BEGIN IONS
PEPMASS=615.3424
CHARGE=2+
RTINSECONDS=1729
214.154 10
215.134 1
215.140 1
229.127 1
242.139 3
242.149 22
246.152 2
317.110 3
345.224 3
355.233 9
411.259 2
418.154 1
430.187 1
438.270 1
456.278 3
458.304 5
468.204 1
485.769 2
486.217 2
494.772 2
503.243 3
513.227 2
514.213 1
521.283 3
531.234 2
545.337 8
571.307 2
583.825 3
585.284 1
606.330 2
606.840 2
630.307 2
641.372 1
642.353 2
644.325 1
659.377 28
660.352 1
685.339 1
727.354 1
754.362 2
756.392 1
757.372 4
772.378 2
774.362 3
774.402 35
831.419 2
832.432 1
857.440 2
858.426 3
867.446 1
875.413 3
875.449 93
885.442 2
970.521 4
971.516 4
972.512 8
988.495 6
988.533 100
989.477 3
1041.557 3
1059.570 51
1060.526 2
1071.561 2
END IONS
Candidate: (+57.02)-IALTDNSLVAR
Assignment confidence: 85%
Mods: carbamidomethylation on the N-terminus
Chemical formula: C52H92N16O18
Precursor mass error: -5.9 ppm
Share of listed intensity explained: 87%
Bonds covered: 9 of 10
Order not shown by the fragments: A10-R11
Labelled peaks: {"a2": 214.154, "y2-NH3": 229.127, "b2": 242.149, "y2": 246.152, "y3": 345.224, "b3": 355.233, "int(TDNS)": 418.154, "int(DNSL)": 430.187, "b4-H2O": 438.270, "b4": 456.278, "y4": 458.304, "y9-H2O 2+": 485.769, "y9 2+": 494.772, "y10-H2O 2+": 521.283, "y5": 545.337, "b5": 571.307, "precursor-H2O 2+": 606.330, "y6-H2O": 641.372, "y6-NH3": 642.353, "y6": 659.377, "b6": 685.339, "b7-H2O": 754.362, "y7-H2O": 756.392, "y7-NH3": 757.372, "b7": 772.378, "y7": 774.402, "y8-H2O": 857.440, "y8-NH3": 858.426, "b8-H2O": 867.446, "y8": 875.449, "y9-H2O": 970.521, "y9-NH3": 971.516, "y9": 988.533, "y10-H2O": 1041.557, "y10": 1059.570}

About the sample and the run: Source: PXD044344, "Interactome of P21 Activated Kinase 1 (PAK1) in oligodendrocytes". Species sampled: Rattus norvegicus. Sample conditions: material: primary oligodendrocyte culture cells; treatment: anti-PAK1 immunoprecipitation; time: 4 days in vitro; extract: PAK1 immunoprecipitate, in-gel trypsin digest. The proteins had been digested by trypsin. Instrument of acquisition: timsTOF Pro.